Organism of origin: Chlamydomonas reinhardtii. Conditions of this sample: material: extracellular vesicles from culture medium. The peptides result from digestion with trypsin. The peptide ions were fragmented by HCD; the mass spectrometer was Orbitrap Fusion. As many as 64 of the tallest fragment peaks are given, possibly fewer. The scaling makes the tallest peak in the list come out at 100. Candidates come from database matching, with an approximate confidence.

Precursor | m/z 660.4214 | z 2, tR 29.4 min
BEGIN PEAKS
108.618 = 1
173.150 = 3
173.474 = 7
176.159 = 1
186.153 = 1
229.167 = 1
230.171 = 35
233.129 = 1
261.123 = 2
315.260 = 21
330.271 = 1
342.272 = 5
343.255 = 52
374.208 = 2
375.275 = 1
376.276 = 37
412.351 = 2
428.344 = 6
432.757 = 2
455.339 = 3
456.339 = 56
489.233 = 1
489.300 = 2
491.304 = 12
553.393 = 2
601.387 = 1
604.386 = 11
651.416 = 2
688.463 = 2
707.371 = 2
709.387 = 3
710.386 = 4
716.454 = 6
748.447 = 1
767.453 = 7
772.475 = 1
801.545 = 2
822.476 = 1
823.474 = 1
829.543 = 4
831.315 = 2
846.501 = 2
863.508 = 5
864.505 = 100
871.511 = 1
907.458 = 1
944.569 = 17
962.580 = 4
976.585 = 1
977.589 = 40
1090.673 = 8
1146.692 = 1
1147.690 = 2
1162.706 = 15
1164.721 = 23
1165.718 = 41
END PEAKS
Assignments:
- y1+, 376.276
- y2+, 491.304
- y3+, 604.386
- y4+, 767.453
- y5+, 864.505
- y5++, 432.757
- y6+, 977.589
- y6++, 489.300
- b1+, 343.255
- b2+, 456.339
- b3+, 553.393
- b4+, 716.454
- b5+, 829.543
- b6+, 944.569
- y5-H2O+, 846.501
- a1+, 315.260
- a2+, 428.344
- a4+, 688.463
- a5+, 801.545
- precursor-H2O++, 651.416
- int. PY-CO, 233.129
- int. PY, 261.123
- int. LPY, 374.208
- int. PYID, 489.233
- intact tag, 230.171
Sequence: [TMT6plex]-ILPYIDK[TMT6plex], 0.99
Mods: a TMT 6/10/11-plex tag on the N-terminus and a TMT 6/10/11-plex tag on K7 | Cleavages seen: 6 of 6 | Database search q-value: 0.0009 | Source protein: MIR domain-containing protein (CHLRE_16g665450v5, A0A2K3CTW4) | Taxon: Chlamydomonas reinhardtii | Precursor neutral mass: 1318.828 Da | Stretches of unproven order: none